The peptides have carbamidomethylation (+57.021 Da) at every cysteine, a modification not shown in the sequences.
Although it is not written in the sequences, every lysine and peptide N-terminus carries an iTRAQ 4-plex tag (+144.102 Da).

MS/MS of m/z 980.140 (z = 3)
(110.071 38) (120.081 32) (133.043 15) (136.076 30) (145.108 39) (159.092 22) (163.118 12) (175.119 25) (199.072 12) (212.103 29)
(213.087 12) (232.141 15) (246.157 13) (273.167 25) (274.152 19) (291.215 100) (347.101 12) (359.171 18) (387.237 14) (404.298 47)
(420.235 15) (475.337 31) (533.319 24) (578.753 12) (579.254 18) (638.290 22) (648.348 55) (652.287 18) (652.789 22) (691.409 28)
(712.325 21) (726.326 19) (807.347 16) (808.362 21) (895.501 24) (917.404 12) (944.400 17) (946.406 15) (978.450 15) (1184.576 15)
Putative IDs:
1. QFLDCSTTQSDLTLCEGFSEALK, confident, 99%
Modifications: only the fixed ones | Explained intensity: 53% | Protein's organism: Mus musculus | Measured neutral mass: 2937.398 Da | Order not fixed by the main ion series: S6-L14, C15-E16, G17-F18, S19-E20
Annotation:
(110.071 38)[unassigned] (120.081 32)[immonium F] (133.043 15)[immonium C(cam)] (136.076 30)[unassigned] (145.108 39)[cleaved tag] (159.092 22)[unassigned] (163.118 12)[unassigned] (175.119 25)[unassigned] (199.072 12)[unassigned] (212.103 29)[unassigned]
(213.087 12)[unassigned] (232.141 15)[unassigned] (246.157 13)[unassigned] (273.167 25)[b1] (274.152 19)[unassigned] (291.215 100)[y1] (347.101 12)[internal-CEG] (359.171 18)[unassigned] (387.237 14)[unassigned] (404.298 47)[y2]
(420.235 15)[b2] (475.337 31)[y3] (533.319 24)[b3] (578.753 12)[unassigned] (579.254 18)[unassigned] (638.290 22)[unassigned] (648.348 55)[b4] (652.287 18)[unassigned] (652.789 22)[unassigned] (691.409 28)[y5]
(712.325 21)[unassigned] (726.326 19)[unassigned] (807.347 16)[unassigned] (808.362 21)[b5] (895.501 24)[y7] (917.404 12)[unassigned] (944.400 17)[unassigned] (946.406 15)[unassigned] (978.450 15)[b7-H2O] (1184.576 15)[y9]

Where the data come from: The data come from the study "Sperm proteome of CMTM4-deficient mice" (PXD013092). organism=Mus musculus. Sample details: material: sperm; itraq mix: Cmtm4 knockout and wild type. Proteins were digested with trypsin. The instrument was Q Exactive.